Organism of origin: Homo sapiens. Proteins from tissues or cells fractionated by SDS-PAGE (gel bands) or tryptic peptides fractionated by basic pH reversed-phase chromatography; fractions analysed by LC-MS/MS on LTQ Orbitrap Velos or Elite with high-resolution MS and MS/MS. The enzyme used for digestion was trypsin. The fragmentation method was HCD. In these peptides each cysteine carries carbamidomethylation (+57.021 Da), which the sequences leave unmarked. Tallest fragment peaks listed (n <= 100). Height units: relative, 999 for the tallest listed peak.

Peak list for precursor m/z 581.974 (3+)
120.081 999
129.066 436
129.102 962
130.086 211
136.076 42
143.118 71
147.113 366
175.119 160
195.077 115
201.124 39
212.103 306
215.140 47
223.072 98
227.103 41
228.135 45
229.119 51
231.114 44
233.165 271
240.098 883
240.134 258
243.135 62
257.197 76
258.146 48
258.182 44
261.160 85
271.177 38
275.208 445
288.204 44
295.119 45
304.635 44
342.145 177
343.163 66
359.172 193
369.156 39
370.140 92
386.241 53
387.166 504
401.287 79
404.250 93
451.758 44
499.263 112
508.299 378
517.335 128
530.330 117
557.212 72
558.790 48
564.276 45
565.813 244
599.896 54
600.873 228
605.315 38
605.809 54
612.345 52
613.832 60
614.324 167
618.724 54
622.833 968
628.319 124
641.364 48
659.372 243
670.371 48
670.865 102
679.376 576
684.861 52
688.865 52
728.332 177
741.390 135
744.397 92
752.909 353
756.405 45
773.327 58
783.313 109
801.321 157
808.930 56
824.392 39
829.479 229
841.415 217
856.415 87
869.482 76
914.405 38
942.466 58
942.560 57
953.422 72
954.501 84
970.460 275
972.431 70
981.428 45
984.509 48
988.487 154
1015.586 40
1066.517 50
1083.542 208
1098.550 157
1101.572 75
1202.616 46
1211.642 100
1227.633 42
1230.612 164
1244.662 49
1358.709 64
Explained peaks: y1 at 147.11 | y2 at 275.21 | y3 at 404.25 | y4 at 517.34 | y7^2+ at 451.76 | y8 at 1015.59 | y8^2+ at 508.30 | y9^2+ at 565.81 | y10 at 1244.66 | y10^2+ at 622.83 | y11^2+ at 679.38 | y12^2+ at 752.91 | b2 at 240.10 | b3 at 387.17 | y1-H2O at 129.10 | y1-NH3 at 130.09 | y2-H2O at 257.20 | y2-NH3 at 258.18 | y3-H2O at 386.24 | y10-NH3 at 1227.63 | y10-H2O^2+ at 613.83 | y10-NH3^2+ at 614.32 | y11-H2O^2+ at 670.37 | y11-NH3^2+ at 670.87 | y12-NH3^2+ at 744.40 | b2-NH3 at 223.07 | b3-H2O at 369.16 | b3-NH3 at 370.14 | b7-H2O at 824.39 | a2 at 212.10 | a3 at 359.17 | int DL-CO at 201.12 | int IE-CO at 215.14 | int LN at 228.14 | int DL at 229.12 | int FL-CO at 233.17 | int EK-H2O at 240.13 | int IE at 243.14 | int EK at 258.15 | int FL at 261.16 | int LND at 343.16 | int NDLR at 499.26 | imm. F at 120.08
Match: (pyro)-QQFLNDLRNDIEKK
Conf.: 0.99
Molecular formula: C76H122N22O25; Matched intensity: 63%; Bond coverage: 10 of 13; Neutral mass: 1742.900 Da; Residues whose order the peaks leave open: Q1-Q2, R8-D10